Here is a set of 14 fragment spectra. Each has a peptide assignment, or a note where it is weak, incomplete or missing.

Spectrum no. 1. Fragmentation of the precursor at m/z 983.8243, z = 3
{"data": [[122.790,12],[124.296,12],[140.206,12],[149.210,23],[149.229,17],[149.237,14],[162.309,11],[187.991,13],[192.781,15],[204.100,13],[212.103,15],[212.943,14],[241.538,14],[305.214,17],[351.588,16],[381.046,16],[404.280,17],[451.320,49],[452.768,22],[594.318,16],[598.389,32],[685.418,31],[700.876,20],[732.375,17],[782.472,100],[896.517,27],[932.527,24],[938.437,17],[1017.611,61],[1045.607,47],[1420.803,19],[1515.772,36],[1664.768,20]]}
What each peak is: internal NP (212.103), intact tag (305.214), y1 (451.320), y2 (598.389), y3 (685.418), b9++ (700.876), y4 (782.472), y5 (896.517), b5 (932.527), a6 (1017.611), b6 (1045.607), b10 (1515.772), b11 (1664.768)
Likeliest peptide: [+304.2071]-RQSQQLPEEDC[+45.9877]M[+15.9949]QLNPSFK[+304.2071] with an M+1 precursor (prob. 0.90)

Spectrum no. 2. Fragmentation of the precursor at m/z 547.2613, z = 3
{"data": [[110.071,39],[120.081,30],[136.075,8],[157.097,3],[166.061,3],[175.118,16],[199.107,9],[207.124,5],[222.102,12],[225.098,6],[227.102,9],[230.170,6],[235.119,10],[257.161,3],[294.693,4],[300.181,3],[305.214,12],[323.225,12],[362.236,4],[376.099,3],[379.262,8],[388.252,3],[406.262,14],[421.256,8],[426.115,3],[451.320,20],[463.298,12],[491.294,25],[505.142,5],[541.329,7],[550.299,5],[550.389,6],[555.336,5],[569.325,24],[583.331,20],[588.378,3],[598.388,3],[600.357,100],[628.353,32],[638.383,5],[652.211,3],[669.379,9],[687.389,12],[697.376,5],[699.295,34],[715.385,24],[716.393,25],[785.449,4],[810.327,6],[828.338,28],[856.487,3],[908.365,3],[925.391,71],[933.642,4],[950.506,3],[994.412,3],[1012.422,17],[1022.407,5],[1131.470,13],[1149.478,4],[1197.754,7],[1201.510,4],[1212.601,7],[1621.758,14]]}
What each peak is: Imm-H (110.071), Imm-F (120.081), y1 (175.118), internal PE-CO (199.107), internal HS (225.098), internal PE (227.102), y2-NH3 (257.161), intact tag (305.214), internal PEC[+45.9877] (376.099), y3 (421.256), internal C[+45.9877]EF (426.115), a1 (463.298), b1 (491.294), internal PEC[+45.9877]E (505.142), y4 (550.299), a2 (600.357), b2 (628.353), internal PEC[+45.9877]EF (652.211), a3 (687.389), b3-H2O (697.376), y5 (699.295), b3 (715.385), y6-H2O (810.327), y6 (828.338), y7-NH3 (908.365), y7 (925.391), y8-H2O (994.412), y8 (1012.422), y9-H2O (1131.470), y9 (1149.478), b7-H2O (1201.510)
Likeliest peptide: [+304.2071]-WHSPEC[+45.9877]EFVR (prob. 0.90)

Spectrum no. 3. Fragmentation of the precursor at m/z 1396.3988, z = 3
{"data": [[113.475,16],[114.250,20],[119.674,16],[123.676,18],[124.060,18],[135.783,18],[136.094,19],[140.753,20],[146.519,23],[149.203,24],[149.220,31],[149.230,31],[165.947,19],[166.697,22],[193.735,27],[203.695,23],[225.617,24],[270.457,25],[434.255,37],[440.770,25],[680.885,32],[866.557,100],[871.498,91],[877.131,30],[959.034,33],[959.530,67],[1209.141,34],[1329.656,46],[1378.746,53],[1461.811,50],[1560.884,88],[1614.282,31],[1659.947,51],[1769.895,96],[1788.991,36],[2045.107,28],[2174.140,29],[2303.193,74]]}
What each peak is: b1 (434.255), b8++ (680.885), b2 (866.557), y9 (871.498), b13++ (959.034), b13++ iso1 (959.530), y13 (1329.656), b9 (1461.811), b10 (1560.884), b11 (1659.947), y17 (1769.895), b12 (1788.991), b14 (2045.107), b15 (2174.140), b16 (2303.193)
Likeliest peptide: [+304.2071]-EK[+304.2071]PGGPGETVVEQQEEIPTLEAEEEPVALSTGAR with an M+2 precursor (prob. 0.90)

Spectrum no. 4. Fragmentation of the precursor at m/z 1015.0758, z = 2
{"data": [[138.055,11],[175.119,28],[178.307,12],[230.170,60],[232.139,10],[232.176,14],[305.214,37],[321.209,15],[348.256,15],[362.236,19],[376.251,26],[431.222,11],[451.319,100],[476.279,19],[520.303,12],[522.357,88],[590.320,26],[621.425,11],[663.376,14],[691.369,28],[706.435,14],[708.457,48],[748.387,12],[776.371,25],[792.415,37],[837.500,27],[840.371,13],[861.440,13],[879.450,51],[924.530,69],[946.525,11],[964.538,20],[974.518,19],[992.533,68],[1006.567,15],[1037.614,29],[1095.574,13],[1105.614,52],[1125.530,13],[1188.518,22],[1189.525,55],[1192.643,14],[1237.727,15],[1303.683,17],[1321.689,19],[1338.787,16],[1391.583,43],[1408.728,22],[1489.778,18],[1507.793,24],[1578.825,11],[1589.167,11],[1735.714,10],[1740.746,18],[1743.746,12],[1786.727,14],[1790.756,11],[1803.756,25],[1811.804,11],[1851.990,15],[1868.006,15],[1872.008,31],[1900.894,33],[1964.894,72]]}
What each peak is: intact tag (305.214), b1 (362.236), y1 (451.319), b2 (476.279), y2 (522.357), b3 (590.320), y3 (621.425), a4 (663.376), b4 (691.369), y4 (708.457), b5 (792.415), y5 (837.500), b6-H2O (861.440), b6 (879.450), y6 (924.530), a7 (964.538), b7-H2O (974.518), b7 (992.533), prec-NH3++ (1006.567), y7 (1037.614), b8 (1105.614), b9 (1192.643), y9 (1237.727), b10-H2O (1303.683), b10 (1321.689), y10 (1338.787), b11 (1408.728), b12-H2O (1489.778), b12 (1507.793), b13 (1578.825)
Likeliest peptide: [+304.2071]-GNNTTSLLSQ[+0.9840]SVAK[+304.2071] (prob. 0.99)

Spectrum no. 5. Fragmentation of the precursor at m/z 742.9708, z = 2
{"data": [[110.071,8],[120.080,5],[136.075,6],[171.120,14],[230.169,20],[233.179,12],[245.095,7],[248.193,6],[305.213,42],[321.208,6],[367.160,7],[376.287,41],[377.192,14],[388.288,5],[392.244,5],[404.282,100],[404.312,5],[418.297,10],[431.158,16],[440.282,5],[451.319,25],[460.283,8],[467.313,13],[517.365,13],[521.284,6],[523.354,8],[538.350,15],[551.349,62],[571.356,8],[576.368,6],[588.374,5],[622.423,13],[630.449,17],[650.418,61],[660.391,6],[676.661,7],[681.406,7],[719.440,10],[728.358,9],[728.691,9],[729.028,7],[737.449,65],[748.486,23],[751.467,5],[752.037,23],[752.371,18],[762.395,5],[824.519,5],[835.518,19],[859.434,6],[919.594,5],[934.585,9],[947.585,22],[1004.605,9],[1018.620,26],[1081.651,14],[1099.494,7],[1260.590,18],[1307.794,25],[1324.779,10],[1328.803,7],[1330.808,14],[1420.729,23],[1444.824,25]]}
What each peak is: -
Likeliest peptide: no peptide assigned

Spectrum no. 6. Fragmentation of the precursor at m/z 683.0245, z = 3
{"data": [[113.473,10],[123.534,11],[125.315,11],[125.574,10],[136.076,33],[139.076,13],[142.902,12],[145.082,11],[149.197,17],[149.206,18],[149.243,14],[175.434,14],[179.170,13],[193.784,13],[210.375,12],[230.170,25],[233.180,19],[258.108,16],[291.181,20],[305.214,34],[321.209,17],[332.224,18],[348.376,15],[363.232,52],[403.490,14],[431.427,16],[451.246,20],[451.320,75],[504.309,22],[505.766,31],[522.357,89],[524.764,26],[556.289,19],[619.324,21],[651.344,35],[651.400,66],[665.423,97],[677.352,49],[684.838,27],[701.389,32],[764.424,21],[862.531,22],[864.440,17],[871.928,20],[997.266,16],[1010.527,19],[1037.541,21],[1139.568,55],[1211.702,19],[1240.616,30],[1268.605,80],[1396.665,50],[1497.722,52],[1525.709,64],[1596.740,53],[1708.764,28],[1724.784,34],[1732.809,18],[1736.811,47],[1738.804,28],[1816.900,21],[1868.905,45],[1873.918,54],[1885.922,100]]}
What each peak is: Imm-Y (136.076), intact tag (305.214), y1 (451.320), b5++ (505.766), y2 (522.357), y3 (651.400), prec-NH3+++ (677.352), b3-NH3 (701.389), b5 (1010.527), y6 (1037.541), b6 (1139.568), a7 (1240.616), b7 (1268.605), b8 (1396.665), a9 (1497.722), b9 (1525.709), b10 (1596.740)
Likeliest peptide: [+304.2071]-REQYEEEQEAK[+304.2071] (prob. 0.99)

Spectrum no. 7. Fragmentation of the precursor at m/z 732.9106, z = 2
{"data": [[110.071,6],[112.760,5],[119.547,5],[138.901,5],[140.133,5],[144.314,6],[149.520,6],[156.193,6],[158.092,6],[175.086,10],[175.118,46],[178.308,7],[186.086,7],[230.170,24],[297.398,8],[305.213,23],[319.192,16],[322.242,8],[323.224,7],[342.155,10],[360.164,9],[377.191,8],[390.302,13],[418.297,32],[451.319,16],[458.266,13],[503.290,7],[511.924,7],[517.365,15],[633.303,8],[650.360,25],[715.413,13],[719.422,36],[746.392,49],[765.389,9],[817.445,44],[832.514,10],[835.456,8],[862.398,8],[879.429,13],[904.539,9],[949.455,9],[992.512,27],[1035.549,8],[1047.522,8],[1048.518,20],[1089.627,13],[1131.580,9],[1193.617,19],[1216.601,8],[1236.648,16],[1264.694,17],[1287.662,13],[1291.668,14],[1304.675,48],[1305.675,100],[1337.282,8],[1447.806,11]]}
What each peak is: y1-NH3 (158.092), y1 (175.118), intact tag (305.213), y2-NH3 (360.164), y2 (377.191), a1 (390.302), b1 (418.297), b2 (517.365), y5 (633.303), b4 (719.422), y6 (746.392), b5 (832.514), y9 (1047.522)
Likeliest peptide: [+304.2071]-LVSDIANAW[+15.9949]R (prob. 0.90)

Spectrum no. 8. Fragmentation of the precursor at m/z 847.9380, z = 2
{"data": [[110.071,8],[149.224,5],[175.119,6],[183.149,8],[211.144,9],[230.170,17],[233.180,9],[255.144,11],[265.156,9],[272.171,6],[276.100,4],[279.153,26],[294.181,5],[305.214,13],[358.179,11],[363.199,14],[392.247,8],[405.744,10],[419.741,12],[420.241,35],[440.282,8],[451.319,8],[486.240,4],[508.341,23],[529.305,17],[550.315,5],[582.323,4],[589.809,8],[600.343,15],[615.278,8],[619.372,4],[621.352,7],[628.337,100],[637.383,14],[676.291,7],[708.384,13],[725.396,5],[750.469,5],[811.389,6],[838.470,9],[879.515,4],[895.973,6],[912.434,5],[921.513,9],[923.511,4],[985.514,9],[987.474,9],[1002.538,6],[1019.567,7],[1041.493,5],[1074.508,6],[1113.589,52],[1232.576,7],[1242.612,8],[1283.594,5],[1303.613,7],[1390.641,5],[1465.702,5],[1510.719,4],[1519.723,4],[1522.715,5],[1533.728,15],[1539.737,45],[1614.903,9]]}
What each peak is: y1 (175.119), y2-NH3 (255.144), y2 (272.171), intact tag (305.214), b1 (392.247), b3 (550.315), b4 (621.352), y6 (676.291), b5 (708.384), y9 (987.474), b8 (1019.567), y10 (1074.508), y12 (1232.576), y13 (1303.613)
Likeliest peptide: [+304.2071]-SASASPLTPC[+45.9877]SAPR (prob. 0.70)

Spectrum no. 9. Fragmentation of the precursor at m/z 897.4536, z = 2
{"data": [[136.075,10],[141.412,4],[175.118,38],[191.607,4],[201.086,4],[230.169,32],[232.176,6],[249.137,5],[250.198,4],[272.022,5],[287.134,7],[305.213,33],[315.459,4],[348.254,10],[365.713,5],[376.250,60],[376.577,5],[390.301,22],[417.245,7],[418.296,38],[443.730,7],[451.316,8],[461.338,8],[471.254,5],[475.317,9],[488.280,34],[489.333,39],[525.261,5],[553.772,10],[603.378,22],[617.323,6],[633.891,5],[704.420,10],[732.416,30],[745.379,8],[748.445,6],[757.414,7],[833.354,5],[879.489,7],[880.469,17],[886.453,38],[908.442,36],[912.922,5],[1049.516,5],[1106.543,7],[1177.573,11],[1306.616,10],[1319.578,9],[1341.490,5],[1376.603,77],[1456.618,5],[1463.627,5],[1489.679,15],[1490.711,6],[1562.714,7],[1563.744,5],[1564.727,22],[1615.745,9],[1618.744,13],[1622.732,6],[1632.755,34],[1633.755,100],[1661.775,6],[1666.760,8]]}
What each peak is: Imm-Y (136.075), y1 (175.118), y2-NH3 (287.134), intact tag (305.213), a1 (390.301), y3 (417.245), b1 (418.296), y4-NH3 (471.254), b2 (475.317), y4 (488.280), y5 (617.323), y7 (745.379), b6 (757.414), b7 (886.453), y8 (908.442), b8 (1049.516), b9 (1106.543), b10 (1177.573), b11 (1306.616), y13 (1319.578), y14 (1376.603)
Likeliest peptide: [+304.2071]-IGGD[-18.0106]GAEYGAEALER (prob. 0.80)

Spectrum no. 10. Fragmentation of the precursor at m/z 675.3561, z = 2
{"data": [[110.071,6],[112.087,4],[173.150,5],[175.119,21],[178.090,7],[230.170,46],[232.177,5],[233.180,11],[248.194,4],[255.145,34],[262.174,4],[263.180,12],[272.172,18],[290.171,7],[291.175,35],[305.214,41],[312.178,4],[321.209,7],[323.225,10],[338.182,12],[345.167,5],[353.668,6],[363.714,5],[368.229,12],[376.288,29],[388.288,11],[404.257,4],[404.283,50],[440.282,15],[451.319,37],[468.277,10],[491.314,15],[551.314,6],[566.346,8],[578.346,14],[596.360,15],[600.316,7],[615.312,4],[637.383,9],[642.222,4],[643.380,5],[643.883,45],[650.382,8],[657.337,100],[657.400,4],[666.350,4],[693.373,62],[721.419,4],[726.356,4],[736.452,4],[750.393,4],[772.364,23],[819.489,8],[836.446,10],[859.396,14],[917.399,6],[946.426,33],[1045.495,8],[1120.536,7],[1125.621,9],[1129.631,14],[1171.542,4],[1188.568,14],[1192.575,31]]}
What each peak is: intact tag (305.214), a1 (376.288), b1 (404.283), y1 (451.319), b2 (491.314), b3 (578.346), y2 (600.316), y3 (657.337), prec-H2O++ (666.350), b4 (693.373), b5 (750.393), y4 (772.364), y5 (859.396), y6 (946.426)
Likeliest peptide: [+304.2071]-VSSN[+0.9840]GC[+45.9877]K[+304.2071] (prob. 0.90)

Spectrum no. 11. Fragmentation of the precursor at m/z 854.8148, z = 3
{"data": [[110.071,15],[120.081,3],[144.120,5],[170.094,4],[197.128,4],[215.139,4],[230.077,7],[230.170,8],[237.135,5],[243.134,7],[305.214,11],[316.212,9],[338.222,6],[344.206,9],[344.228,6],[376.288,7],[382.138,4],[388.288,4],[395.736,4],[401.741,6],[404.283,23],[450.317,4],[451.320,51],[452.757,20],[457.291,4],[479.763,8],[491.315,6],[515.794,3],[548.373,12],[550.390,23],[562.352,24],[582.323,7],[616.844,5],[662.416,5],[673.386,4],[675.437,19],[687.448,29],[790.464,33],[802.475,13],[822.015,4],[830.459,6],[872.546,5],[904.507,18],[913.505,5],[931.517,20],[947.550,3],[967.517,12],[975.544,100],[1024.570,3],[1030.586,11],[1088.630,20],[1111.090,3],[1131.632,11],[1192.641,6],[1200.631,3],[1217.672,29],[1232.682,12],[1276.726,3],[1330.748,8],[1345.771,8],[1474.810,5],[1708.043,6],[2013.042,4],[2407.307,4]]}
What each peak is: Imm-H (110.071), internal LT-H2O (197.128), internal LT (215.139), internal DN (230.077), internal HV (237.135), internal LE (243.134), intact tag (305.214), y3++ (344.228), a1 (376.288), internal EDH (382.138), y4++ (401.741), b1 (404.283), y1 (451.320), b2 (491.315), y6++ (515.794), y2 (550.390), b3 (562.352), y8++ (616.844), y9++ (673.386), b4 (675.437), y3 (687.448), b5 (790.464), y4 (802.475), b6 (904.507), y5-H2O (913.505), y5 (931.517), a7 (947.550), b7 (975.544), y6 (1030.586), b8 (1088.630), y7 (1131.632), b9 (1217.672), y8 (1232.682), b10 (1330.748), y9 (1345.771), y10 (1474.810), b16 (2013.042)
Likeliest peptide: [+304.2071]-VSALDNALELTTVEDHVK[+304.2071] (prob. 0.99)

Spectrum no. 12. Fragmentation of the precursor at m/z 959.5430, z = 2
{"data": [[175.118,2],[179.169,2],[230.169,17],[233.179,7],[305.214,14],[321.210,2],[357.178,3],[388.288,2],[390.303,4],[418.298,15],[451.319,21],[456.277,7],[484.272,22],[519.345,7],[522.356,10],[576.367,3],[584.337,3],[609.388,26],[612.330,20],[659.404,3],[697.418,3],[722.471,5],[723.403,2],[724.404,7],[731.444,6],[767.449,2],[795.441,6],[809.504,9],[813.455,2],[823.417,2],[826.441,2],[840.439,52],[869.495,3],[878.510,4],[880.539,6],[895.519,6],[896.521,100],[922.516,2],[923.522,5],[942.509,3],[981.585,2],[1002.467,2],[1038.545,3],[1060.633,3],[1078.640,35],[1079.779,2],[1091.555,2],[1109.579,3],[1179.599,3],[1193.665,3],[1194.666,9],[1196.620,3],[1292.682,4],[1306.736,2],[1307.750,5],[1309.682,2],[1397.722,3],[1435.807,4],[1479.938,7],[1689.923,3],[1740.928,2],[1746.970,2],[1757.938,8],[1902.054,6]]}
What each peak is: -
Likeliest peptide: not identified

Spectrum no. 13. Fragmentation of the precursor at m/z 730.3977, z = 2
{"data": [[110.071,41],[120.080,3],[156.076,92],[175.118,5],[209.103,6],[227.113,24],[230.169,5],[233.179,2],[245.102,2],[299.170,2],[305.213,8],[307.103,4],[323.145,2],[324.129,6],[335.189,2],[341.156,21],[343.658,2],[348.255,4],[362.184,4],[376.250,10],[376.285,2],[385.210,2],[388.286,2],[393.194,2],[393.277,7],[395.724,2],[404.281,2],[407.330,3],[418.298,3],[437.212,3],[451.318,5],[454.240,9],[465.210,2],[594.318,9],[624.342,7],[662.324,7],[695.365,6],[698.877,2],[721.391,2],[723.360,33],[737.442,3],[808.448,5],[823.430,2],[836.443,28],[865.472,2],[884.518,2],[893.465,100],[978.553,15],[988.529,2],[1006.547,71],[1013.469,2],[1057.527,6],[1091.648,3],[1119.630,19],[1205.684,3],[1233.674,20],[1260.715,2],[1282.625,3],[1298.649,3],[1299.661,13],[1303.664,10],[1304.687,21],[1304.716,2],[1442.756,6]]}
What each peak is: -
Likeliest peptide: unidentified

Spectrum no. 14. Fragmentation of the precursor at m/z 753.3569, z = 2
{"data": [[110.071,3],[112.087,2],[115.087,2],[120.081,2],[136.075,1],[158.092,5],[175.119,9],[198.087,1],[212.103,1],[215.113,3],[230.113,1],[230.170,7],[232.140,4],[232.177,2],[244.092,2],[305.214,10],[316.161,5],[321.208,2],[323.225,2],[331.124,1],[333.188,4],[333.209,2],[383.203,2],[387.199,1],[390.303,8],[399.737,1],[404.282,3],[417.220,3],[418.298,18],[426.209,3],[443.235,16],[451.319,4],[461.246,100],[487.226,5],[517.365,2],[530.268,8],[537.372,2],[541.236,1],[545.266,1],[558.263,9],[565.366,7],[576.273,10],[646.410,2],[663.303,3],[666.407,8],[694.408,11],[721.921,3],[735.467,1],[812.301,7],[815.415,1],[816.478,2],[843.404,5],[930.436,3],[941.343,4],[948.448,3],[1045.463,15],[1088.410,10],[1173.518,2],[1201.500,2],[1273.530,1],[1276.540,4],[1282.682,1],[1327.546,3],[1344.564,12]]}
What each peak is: Imm-R-NH3 (112.087), Imm-F (120.081), y1-NH3 (158.092), y1 (175.119), internal QT-H2O (212.103), y2-NH3 (215.113), internal QT (230.113), y2 (232.140), internal N[+0.9840]Q (244.092), intact tag (305.214), y3-NH3 (316.161), internal SN[+0.9840]Q (331.124), y3 (333.188), a1 (390.303), b1 (418.298), y4-H2O (443.235), y4 (461.246), a2 (537.372), y5-H2O (558.263), b2 (565.366), y5 (576.273), y6 (663.303), a3 (666.407), b3 (694.408), y7 (812.301), a4 (815.415), b4 (843.404), b5 (930.436), y8 (941.343), b6 (1045.463), y9 (1088.410), b7 (1173.518)
Likeliest peptide: [+304.2071]-LFEC[+45.9877]SN[+0.9840]QTGR (prob. 0.90)

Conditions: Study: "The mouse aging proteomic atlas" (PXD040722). Organism: Mus musculus. Enzyme: trypsin. What were the spectra measured on? Orbitrap Fusion Lumos.